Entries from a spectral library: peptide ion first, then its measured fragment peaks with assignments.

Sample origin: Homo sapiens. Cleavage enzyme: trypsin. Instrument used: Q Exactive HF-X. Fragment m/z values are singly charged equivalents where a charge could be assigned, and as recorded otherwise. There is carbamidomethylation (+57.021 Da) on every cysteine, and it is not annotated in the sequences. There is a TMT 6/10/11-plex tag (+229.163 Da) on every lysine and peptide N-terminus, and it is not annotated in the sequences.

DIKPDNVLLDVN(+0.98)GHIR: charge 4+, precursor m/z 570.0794
• 110.071 [60] = H immonium
• 120.081 [25]
• 136.076 [23]
• 175.119 [101] = y1
• 187.108 [27]
• 195.088 [26] = internal GH
• 199.180 [15]
• 201.123 [13] = internal LD-CO
• 213.087 [21] = internal PD
• 213.135 [19] = y3++
• 229.118 [19] = internal LD
• 230.170 [104] = tag ion
• 241.645 [13] = y4++
• 248.180 [14]
• 271.175 [14] = y2-NH3
• 282.119 [12]
• 288.203 [27] = y2
• 308.172 [16] = internal GHI
• 310.114 [35] = internal N(+0.98)GH
• 327.130 [38] = internal PDN
• 345.197 [34] = b1
• 376.276 [42]
• 380.695 [17]
• 407.772 [12]
• 423.199 [13] = internal N(+0.98)GHI
• 458.281 [17] = b2
• 465.257 [18] = y4-NH3
• 482.283 [273] = y4
• 506.257 [56]
• 555.335 [13]
• 562.823 [13] = b6-NH3++
• 579.300 [13]
• 580.282 [40] = y5-NH3
• 597.310 [261] = y5
• 672.352 [12]
• 696.379 [150] = y6
• 716.355 [12]
• 743.376 [17]
• 761.386 [55]
• 787.544 [32] = a3
• 811.406 [125] = y7
• 815.539 [253] = b3
• 856.472 [16]
• 924.490 [86] = y8
• 929.618 [21]
• 1027.619 [505] = b5
• 1037.573 [17] = y9
• 1056.613 [12]
• 1097.671 [14]
• 1113.667 [81] = a6
• 1141.663 [1000] = b6
• 1195.723 [14]
• 1212.736 [409] = a7
• 1223.727 [13]
• 1240.731 [479] = b7
• 1325.822 [38] = a8
• 1353.815 [152] = b8
• 1466.904 [12] = b9
• 1532.918 [29]
• 1535.926 [21]
• 1551.933 [85]
• 1581.928 [91] = b10
• 1690.044 [83]
• 1708.053 [234]
ID confidence: 99%